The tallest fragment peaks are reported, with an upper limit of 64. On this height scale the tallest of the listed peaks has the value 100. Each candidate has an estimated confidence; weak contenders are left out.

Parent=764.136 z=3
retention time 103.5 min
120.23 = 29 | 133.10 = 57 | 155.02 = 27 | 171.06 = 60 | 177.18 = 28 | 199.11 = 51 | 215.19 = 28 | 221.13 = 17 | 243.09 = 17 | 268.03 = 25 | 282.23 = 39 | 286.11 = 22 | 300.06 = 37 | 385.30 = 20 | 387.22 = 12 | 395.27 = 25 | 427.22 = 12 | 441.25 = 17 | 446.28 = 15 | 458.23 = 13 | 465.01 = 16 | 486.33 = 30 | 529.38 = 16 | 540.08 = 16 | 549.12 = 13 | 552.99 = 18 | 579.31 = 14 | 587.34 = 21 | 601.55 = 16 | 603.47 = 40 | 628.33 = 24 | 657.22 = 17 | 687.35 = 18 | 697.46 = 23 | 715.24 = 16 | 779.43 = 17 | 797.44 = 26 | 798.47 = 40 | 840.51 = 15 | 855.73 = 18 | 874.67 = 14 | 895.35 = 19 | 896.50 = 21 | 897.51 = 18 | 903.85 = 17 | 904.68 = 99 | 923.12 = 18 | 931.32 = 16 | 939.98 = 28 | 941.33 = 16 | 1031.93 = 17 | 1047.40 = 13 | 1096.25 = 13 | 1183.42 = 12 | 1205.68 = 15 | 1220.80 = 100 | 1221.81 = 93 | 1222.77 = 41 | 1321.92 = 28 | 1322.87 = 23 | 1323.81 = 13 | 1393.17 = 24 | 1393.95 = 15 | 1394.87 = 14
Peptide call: VVTIAPGLFATPLLVGLPEKVR, probability 0.99
Molecular formula: C109H184N26O27; Monoisotopic mass: 2289.3824 Da; Explained intensity: 38%; Bonds covered: 12 of 21; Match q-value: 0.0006; Neutral mass: 2289.386 Da; Order not shown by the fragments: G7-F9, P12-L14, G16-L17, P18-R22
Fragment matches: 171.06 [a2] | 199.11 [b2] | 300.06 [b3] | 385.30 [a4 or y3-NH3] | 395.27 [b4-H2O] | 465.01 [y13³⁺] | 603.47 [y17³⁺] | 628.33 [y5] | 798.47 [y7] | 855.73 [y16²⁺] | 897.51 [y8] | 939.98 [y18²⁺] | 1096.25 [y21²⁺] | 1220.80 [y11] | 1221.81 [y11 isotope] | 1321.92 [y12] | 1322.87 [y12 isotope]

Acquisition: Derived from Xenopus laevis. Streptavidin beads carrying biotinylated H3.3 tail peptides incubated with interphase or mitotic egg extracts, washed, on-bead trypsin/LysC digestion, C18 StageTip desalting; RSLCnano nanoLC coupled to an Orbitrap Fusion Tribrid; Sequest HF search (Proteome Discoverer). Protein digestion was performed with trypsin. The experiment used HCD for fragmentation. Fragment m/z values are accurate only to about 0.5.